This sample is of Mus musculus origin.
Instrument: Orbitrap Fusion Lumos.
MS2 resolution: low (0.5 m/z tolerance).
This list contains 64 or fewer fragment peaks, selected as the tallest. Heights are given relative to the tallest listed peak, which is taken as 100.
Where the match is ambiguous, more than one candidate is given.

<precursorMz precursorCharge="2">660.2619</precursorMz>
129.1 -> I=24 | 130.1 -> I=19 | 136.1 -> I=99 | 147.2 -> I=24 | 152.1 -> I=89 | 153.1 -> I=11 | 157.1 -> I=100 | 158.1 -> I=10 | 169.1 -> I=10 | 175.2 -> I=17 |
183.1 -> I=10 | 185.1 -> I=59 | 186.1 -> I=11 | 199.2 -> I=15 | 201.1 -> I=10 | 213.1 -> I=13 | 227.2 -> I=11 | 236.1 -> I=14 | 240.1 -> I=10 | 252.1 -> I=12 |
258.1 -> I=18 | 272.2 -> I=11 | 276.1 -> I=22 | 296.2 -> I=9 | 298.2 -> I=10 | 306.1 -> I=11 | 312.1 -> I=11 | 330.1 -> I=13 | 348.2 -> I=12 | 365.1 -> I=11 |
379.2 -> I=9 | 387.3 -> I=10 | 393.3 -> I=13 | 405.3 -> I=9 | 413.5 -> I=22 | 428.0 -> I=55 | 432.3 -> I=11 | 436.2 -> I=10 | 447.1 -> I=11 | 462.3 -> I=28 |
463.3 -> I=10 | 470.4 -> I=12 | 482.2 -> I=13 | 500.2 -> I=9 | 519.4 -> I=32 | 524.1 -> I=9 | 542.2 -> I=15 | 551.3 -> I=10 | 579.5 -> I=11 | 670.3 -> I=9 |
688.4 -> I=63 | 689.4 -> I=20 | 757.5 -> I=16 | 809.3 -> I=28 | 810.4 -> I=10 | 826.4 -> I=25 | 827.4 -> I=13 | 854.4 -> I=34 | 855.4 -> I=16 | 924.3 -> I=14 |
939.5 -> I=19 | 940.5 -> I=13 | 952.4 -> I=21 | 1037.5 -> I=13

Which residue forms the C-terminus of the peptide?
K = lysine.

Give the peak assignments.
147.2 = y1 +K | 276.1 = y2 +E | 405.3 = y3 +E | 462.3 = y4 +G | 296.2 = y5^2 +E | 688.4 = y6 +P | 855.4 = y7 +S[Phospho] | 428.0 = y7^2 | 185.1 = b2 +AL | 298.2 = b3 +L | 129.1 = y1-H2O | 387.3 = y3-H2O | 670.3 = y6-H2O | 757.5 = y7-H3PO4 | 924.3 = y8-H3PO4 | 1037.5 = y9-H3PO4 | 519.4 = y9-H3PO4^2 | 157.1 = a2 | 463.3 = y4 iso1 | 689.4 = y6 iso1

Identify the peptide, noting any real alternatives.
{"ALLS[Phospho]S[Phospho]PEGEEK": 0.99}